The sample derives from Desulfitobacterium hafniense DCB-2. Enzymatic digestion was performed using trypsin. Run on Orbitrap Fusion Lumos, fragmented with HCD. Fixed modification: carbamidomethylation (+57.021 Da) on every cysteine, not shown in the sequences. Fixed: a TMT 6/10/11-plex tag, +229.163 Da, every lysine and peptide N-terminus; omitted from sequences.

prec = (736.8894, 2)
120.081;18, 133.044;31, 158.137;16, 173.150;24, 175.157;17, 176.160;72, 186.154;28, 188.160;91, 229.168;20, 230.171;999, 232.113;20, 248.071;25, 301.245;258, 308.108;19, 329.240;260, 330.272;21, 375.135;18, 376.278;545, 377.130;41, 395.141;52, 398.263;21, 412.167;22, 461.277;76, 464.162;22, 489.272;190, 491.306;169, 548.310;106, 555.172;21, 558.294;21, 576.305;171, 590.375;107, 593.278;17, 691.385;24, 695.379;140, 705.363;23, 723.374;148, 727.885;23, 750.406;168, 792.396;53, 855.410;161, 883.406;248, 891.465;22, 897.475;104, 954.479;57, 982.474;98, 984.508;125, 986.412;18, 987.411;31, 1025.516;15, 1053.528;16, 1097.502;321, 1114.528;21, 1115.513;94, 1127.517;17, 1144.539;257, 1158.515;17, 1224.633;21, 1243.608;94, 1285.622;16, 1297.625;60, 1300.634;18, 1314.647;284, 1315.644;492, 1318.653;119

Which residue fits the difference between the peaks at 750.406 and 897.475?
Peak-to-peak difference 147.069; matches phenylalanine (F), residue mass 147.068.

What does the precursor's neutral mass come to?
Applying (m/z − 1.00728) × 2 yields 1471.764 Da.

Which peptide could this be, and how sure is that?
VCSFCVDK
Confidence: almost certain, 99%

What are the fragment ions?
tag ion (230.17) | y1 (376.28) | b7 (1097.50) | b1 (329.24) | a1 (301.25) | y7 (1144.54) | b5 (883.41) | b2 (489.27) | b3 (576.31) | y2 (491.31) | y4 (750.41) | a5 (855.41) | b4 (723.37) | a4 (695.38) | y6 (984.51) | y3 (590.38) | a3 (548.31) | y5 (897.48) | b6 (982.47) | a2 (461.28) | a6 (954.48) | internal-CSF (395.14) | internal-CSF-H2O (377.13) | imm(C(cam)) (133.04) | internal-CS (248.07) | precursor-H2O++ (727.89) | b4-H2O (705.36) | b3-H2O (558.29) | internal-CSFC (555.17) | internal-FC (308.11) | imm(F) (120.08) | internal-CVD (375.14) | y7-NH3 (1127.52)

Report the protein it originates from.
Small ribosomal subunit protein bS18 (rpsR, Q24MB9), residues 13 to 20.

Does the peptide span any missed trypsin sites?
Zero missed sites.

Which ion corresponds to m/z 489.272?
At m/z 489.272 the ion is b2, which denotes the first 2 residues (VC), charge 1+.

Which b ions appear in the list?
b1, b2, b3, b4, b5, b6 and b7.